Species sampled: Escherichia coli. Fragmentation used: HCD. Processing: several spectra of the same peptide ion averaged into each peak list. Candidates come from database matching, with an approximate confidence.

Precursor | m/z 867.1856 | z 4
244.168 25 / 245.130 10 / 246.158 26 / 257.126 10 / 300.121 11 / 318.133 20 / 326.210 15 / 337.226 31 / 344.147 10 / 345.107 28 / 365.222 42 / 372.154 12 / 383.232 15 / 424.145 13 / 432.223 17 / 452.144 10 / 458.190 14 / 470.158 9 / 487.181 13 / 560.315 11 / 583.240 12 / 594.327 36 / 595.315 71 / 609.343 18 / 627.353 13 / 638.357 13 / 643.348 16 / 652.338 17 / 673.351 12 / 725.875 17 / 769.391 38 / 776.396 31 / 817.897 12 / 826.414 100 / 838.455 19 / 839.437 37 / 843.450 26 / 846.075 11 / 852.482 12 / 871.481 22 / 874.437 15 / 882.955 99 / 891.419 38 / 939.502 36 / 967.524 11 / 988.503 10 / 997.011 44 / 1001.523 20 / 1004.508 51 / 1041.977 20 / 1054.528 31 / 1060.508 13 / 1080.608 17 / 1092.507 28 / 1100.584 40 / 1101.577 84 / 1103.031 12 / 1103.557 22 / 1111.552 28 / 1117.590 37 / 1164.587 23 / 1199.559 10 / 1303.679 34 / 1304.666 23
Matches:
* M[Oxidation]ITGIQITK[Succinyl]AANDDLLNSFWLLDSEKGEAR (secure, 99%)
Modified residues: oxidation on M1 and succinylation on K9 | Formula: C151H241N39O52S | Bond coverage: 16 of 29 | Taxon: Escherichia coli | Order not fixed by the main ion series: M1-A11, S24-E25, G27-E28, A29-R30
Peak annotations: 826.414 y14 2+, 882.955 y15 2+, 1004.508 y9, 997.011 y17 2+, 769.391 y13 2+, 891.419 y8, 1117.590 y10, 939.502 y16 2+, 1303.679 y11, 1054.528 y18 2+, 776.396 y7, 1111.552 y19 2+, 345.107 internal NDD, 246.158 y2, 1304.666 y11 isotope, 432.223 y4, 652.338 y11 2+, 725.875 y12 2+, 874.437 y15-NH3 2+, 458.190 internal NDDL, 1103.031 y19-NH3 2+, 372.154 internal AAND, 817.897 y14-NH3 2+, 560.315 y5, 344.147 internal DDL, 988.503 y17-NH3 2+, 257.126 internal AAN